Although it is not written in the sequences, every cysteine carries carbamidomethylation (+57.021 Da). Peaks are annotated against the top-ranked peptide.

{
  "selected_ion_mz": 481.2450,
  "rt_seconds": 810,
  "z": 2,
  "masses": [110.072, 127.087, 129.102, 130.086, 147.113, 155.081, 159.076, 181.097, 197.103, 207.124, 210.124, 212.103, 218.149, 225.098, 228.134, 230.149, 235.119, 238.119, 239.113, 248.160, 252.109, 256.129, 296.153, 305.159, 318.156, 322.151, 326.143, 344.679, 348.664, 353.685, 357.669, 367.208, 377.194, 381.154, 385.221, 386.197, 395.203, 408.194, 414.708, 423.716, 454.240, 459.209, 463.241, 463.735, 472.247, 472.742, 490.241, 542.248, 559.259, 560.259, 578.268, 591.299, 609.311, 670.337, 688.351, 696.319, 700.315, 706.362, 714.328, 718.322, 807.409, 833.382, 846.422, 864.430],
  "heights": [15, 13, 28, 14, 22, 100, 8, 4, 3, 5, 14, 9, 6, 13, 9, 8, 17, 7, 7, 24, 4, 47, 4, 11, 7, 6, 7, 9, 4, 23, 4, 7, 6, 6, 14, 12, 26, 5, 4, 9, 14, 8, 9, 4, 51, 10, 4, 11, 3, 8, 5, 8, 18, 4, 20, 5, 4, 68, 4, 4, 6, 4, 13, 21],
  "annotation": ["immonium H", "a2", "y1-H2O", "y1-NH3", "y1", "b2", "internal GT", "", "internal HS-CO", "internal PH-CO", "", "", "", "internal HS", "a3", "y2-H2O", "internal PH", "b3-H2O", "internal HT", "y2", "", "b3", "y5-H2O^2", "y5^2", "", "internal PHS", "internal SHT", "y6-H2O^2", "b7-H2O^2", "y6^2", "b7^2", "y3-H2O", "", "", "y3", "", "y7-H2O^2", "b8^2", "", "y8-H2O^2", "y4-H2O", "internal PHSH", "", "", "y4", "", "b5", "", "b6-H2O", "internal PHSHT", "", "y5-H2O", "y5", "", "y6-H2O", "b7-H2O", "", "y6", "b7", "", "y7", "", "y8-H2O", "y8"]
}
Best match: PGTPHSHTK
Probability: 0.99
PTMs: none; Formula: C41H64N14O13; Monoisotopic mass: 960.4777 Da; Precursor error: -2.4 ppm; Backbone bonds with an ion: 8 of 8; From protein: Large ribosomal subunit protein eL18 (RPL18, Q07020); Residues whose order the peaks leave open: none

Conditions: The sample originates from Homo sapiens. Recorded for this sample: material: cell line; strain: PEO4. Acquired with HCD fragmentation.